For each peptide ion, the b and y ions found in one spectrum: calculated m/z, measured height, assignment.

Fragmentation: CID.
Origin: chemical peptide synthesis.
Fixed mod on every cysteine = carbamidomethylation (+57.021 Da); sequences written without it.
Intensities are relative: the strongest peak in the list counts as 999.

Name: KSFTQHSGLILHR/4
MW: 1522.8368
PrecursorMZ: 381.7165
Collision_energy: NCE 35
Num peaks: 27
156.593 100 y2++
175.119 100 y1
213.135 175 y3++
232.629 50 b4++
269.677 100 y4++
311.519 125 y8+++
312.178 774 y2
326.219 25 y5++
354.729 150 y6++
363.203 75 b3
365.188 150 b6++
367.201 50 b10+++
398.245 375 y7++
408.704 50 b7++
425.262 649 y3
437.214 350 b8++
450.582 50 b12+++
464.250 75 b4
465.921 999 y12+++
466.775 475 y8++
493.756 425 b9++
530.804 25 y9++
538.346 125 y4
550.298 450 b10++
581.328 500 y10++
592.309 25 b5
606.840 50 b11++

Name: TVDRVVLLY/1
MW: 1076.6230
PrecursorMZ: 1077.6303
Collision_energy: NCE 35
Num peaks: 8
472.251 100 b4
571.320 30 b5
670.388 70 b6
762.487 999 y6
783.472 220 b7
877.514 40 y7
896.556 589 b8
976.583 20 y8

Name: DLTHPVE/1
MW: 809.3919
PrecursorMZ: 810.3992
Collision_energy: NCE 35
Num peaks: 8
330.166 20 b3
344.182 160 y3
467.225 999 b4
481.241 140 y4
564.278 100 b5
582.288 120 y5
663.346 999 b6
695.372 200 y6

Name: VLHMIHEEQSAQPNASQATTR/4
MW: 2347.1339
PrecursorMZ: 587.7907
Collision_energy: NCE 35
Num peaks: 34
276.167 20 y2
288.659 10 y5++
332.175 40 y6++
350.219 10 b3
367.693 20 y7++
377.214 100 y3
425.877 20 b11+++
448.251 180 y4
468.563 60 b12+++
473.241 350 y9++
481.259 20 b4
500.914 10 b13+++
537.270 20 y10++
538.928 130 b14+++
559.277 50 b9++
562.607 589 b15+++
576.310 180 y5
594.343 10 b5
602.793 20 b10++
634.304 30 b17+++
638.311 120 b11++
657.983 180 b18+++
663.342 160 y6
691.665 30 b19+++
702.340 999 b12++
734.379 80 y7
807.888 70 b14++
809.377 10 y15++
843.407 120 b15++
848.422 20 y8
877.906 20 y16++
886.923 10 b16++
945.475 60 y9
986.471 30 b18++

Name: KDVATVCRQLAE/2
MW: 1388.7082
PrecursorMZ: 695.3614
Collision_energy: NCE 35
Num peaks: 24
219.098 20 y2
244.129 90 b2
343.198 60 b3
414.235 70 b4
465.745 20 b8++
515.282 50 b5
529.774 110 b9++
573.800 30 y10++
586.316 509 b10++
614.351 100 b6
616.341 90 y5
621.835 999 b11++
631.314 180 y11++
774.381 30 b7
776.372 300 y6
875.440 220 y7
930.483 50 b8
976.488 300 y8
1047.525 240 y9
1058.541 30 b9
1146.594 220 y10
1171.625 20 b10
1242.662 10 b11
1261.620 260 y11

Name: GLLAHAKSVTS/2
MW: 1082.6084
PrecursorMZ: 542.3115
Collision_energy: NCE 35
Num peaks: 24
171.113 43 b2
207.098 107 y2
284.197 129 b3
346.216 21 b7++
355.234 64 b4
365.198 172 y7++
389.732 32 b8++
393.198 32 y4
400.717 183 y8++
439.266 161 b9++
457.259 333 y9++
489.790 999 b10++
492.293 193 b5
513.801 129 y10++
521.293 150 y5
563.330 107 b6
592.330 226 y6
691.425 107 b7
729.389 376 y7
778.457 21 b8
800.426 172 y8
877.525 279 b9
913.510 75 y9
978.573 86 b10

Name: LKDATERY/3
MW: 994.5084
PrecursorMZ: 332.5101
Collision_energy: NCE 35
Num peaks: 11
182.081 74 y1
234.116 37 y3++
242.186 333 b2
265.153 370 b5++
284.640 185 y4++
338.182 185 y2
407.725 259 b7++
428.250 74 b4
441.719 999 y7++
467.225 925 y3
568.273 74 y4

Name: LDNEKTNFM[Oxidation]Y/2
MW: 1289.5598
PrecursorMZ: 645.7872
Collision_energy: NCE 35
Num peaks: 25
182.081 24 y1
229.118 131 b2
329.117 500 y2
343.161 95 b3
351.177 24 b6++
408.198 59 b7++
410.189 24 y6++
472.204 416 b4
474.710 48 y7++
476.185 309 y3
481.733 250 b8++
531.732 404 y8++
555.250 999 b9++
589.245 48 y9++
590.228 131 y4
600.299 238 b5
691.276 238 y5
701.346 155 b6
815.389 345 b7
819.371 440 y6
948.413 143 y7
962.458 714 b8
1062.456 357 y8
1109.493 190 b9
1177.483 59 y9

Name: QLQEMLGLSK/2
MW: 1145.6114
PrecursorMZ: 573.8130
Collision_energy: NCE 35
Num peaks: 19
234.145 350 y2
242.150 110 b2
347.229 180 y3
370.208 60 b3
389.212 40 y7++
404.250 999 y4
453.242 150 y8++
499.251 70 b4
509.784 50 y9++
517.334 629 y5
630.292 50 b5
648.375 490 y6
743.376 60 b6
777.417 639 y7
800.397 30 b7
905.476 490 y8
913.481 80 b8
1000.513 100 b9
1018.560 50 y9

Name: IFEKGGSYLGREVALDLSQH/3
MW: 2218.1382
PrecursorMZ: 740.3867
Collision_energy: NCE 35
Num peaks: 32
261.160 60 b2
284.135 10 y2
371.167 50 y3
390.202 60 b3
484.251 240 y4
518.297 30 b4
575.319 30 b5
599.278 90 y5
604.825 70 b11++
612.820 60 y11++
632.340 20 b6
669.346 70 b12++
712.362 80 y6
719.372 170 b7
750.894 20 y13++
754.399 80 b14++
783.400 80 y7
794.410 40 y14++
810.941 160 b15++
822.921 90 y15++
851.431 999 y16++
868.454 869 b16++
882.468 50 y8
915.479 400 y17++
924.996 160 b17++
968.512 120 b18++
980.000 460 y18++
995.520 30 b9
1011.511 20 y9
1032.542 569 b19++
1053.534 50 y19++
1436.753 20 b13